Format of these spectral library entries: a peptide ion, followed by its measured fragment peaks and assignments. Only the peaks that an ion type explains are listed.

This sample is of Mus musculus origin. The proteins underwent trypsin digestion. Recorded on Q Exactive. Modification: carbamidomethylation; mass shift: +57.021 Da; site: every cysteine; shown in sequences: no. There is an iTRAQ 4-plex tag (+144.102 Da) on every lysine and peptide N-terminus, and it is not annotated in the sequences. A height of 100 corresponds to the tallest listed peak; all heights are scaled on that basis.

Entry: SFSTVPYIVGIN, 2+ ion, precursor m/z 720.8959
picco 926.475 int. 39 [b7];
picco 666.358 int. 100 [b5];
picco 648.347 int. 93 [b5-H2O];
picco 567.289 int. 48 [b4];
picco 549.279 int. 89 [b4-H2O];
picco 530.298 int. 8 [int. PYIVG];
picco 466.243 int. 14 [b3];
picco 448.231 int. 11 [b3-H2O];
picco 379.211 int. 16 [b2];
picco 374.208 int. 15 [int. PYI];
picco 270.181 int. 12 [int. IVG];
picco 246.144 int. 8 [y2];
picco 232.141 int. 13 [b1];
picco 145.108 int. 21 [whole tag];
picco 136.076 int. 35 [imm Y];
picco 133.061 int. 47 [y1];
picco 120.081 int. 30 [imm F]
Confidence in the match: near certain

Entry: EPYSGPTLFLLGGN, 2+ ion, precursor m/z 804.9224
picco 1136.578 int. 18 [b9];
picco 989.507 int. 38 [b8];
picco 971.497 int. 16 [b8-H2O];
picco 961.508 int. 11 [a8];
picco 876.423 int. 33 [b7];
picco 858.411 int. 42 [b7-H2O];
picco 678.321 int. 23 [b5];
picco 660.308 int. 16 [b5-H2O];
picco 621.299 int. 16 [b4];
picco 603.290 int. 21 [b4-H2O];
picco 534.268 int. 19 [b3];
picco 506.273 int. 9 [a3];
picco 405.178 int. 9 [int. PYSG];
picco 360.188 int. 9 [y4];
picco 274.152 int. 22 [b1];
picco 261.159 int. 16 [int. LF];
picco 247.104 int. 17 [y3];
picco 246.156 int. 11 [a1];
picco 233.164 int. 15 [int. LF-CO];
picco 228.134 int. 12 [int. LGG];
picco 199.107 int. 9 [int. PT];
picco 190.082 int. 10 [y2];
picco 181.097 int. 8 [int. PT-H2O];
picco 173.056 int. 12 [y2-NH3];
picco 171.113 int. 18 [int. LG];
picco 145.108 int. 25 [whole tag];
picco 136.076 int. 63 [imm Y];
picco 133.061 int. 33 [y1];
picco 120.081 int. 100 [imm F];
picco 102.055 int. 10 [imm E]
Confidence in the match: near certain

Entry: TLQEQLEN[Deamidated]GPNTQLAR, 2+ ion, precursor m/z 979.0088
picco 1324.656 int. 2 [y12-NH3];
picco 1213.620 int. 4 [y11];
picco 1100.535 int. 6 [y10];
picco 986.524 int. 4 [b7];
picco 971.489 int. 13 [y9];
picco 953.477 int. 4 [y9-H2O];
picco 856.463 int. 100 [y8];
picco 839.435 int. 7 [y8-NH3];
picco 838.452 int. 3 [y8-H2O];
picco 799.442 int. 6 [y7];
picco 744.405 int. 12 [b5];
picco 716.404 int. 2 [a5];
picco 616.342 int. 18 [b4];
picco 588.346 int. 7 [y5];
picco 487.300 int. 22 [b3];
picco 459.305 int. 6 [a3];
picco 359.240 int. 13 [b2];
picco 331.245 int. 3 [a2];
picco 313.150 int. 4 [int. PNT];
picco 246.156 int. 19 [b1];
picco 242.150 int. 3 [int. LQ];
picco 230.113 int. 2 [int. TQ];
picco 218.161 int. 11 [a1];
picco 212.103 int. 4 [int. PN];
picco 175.119 int. 15 [y1];
picco 158.092 int. 2 [y1-NH3];
picco 145.108 int. 12 [whole tag]
Confidence in the match: near certain

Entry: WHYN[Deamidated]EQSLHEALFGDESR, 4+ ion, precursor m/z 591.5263
picco 1160.532 int. 14 [y10];
picco 1023.473 int. 23 [y9];
picco 894.432 int. 31 [y8];
picco 823.393 int. 20 [y7];
picco 770.850 int. 12 [b11^2+];
picco 735.329 int. 14 [b10^2+];
picco 710.311 int. 67 [y6];
picco 670.813 int. 14 [b9^2+];
picco 593.277 int. 11 [b8-H2O^2+];
picco 563.242 int. 62 [y5];
picco 545.739 int. 17 [b7^2+];
picco 536.733 int. 29 [b7-H2O^2+];
picco 506.219 int. 15 [y4];
picco 502.224 int. 14 [b6^2+];
picco 490.891 int. 16 [b10^3+ isotope];
picco 490.557 int. 11 [b10^3+];
picco 468.247 int. 34 [b2];
picco 461.237 int. 22 [int. EALF];
picco 447.542 int. 18 [b9^3+];
picco 440.255 int. 10 [a2];
picco 391.193 int. 37 [y3];
picco 373.672 int. 44 [b4^2+];
picco 331.188 int. 15 [b1];
picco 267.108 int. 11 [int. HE];
picco 262.151 int. 38 [y2];
picco 175.119 int. 32 [y1];
picco 159.092 int. 12 [imm W];
picco 145.109 int. 43 [whole tag];
picco 136.076 int. 91 [imm Y];
picco 120.081 int. 100 [imm F];
picco 110.071 int. 83 [imm H];
picco 102.055 int. 11 [imm E]
Confidence in the match: near certain

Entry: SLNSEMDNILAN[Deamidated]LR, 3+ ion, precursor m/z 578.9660
picco 1035.455 int. 21 [b8];
picco 1018.428 int. 3 [b8-NH3];
picco 1017.441 int. 4 [b8-H2O];
picco 929.501 int. 3 [y8];
picco 921.411 int. 20 [b7];
picco 806.381 int. 8 [b6];
picco 700.436 int. 4 [y6];
picco 675.344 int. 32 [b5];
picco 657.333 int. 10 [b5-H2O];
picco 647.349 int. 3 [a5];
picco 587.352 int. 31 [y5];
picco 546.300 int. 12 [b4];
picco 528.290 int. 9 [b4-H2O];
picco 474.267 int. 25 [y4];
picco 459.268 int. 14 [b3];
picco 403.229 int. 13 [y3];
picco 386.202 int. 3 [y3-NH3];
picco 345.224 int. 5 [b2];
picco 288.203 int. 100 [y2];
picco 271.176 int. 4 [y2-NH3];
picco 247.074 int. 4 [int. MD];
picco 232.140 int. 5 [b1];
picco 230.077 int. 5 [int. DN];
picco 228.134 int. 3 [int. LN];
picco 200.139 int. 3 [int. LN-CO];
picco 175.119 int. 19 [y1];
picco 145.109 int. 7 [whole tag];
picco 104.053 int. 7 [imm M];
picco 102.055 int. 6 [imm E]
Confidence in the match: near certain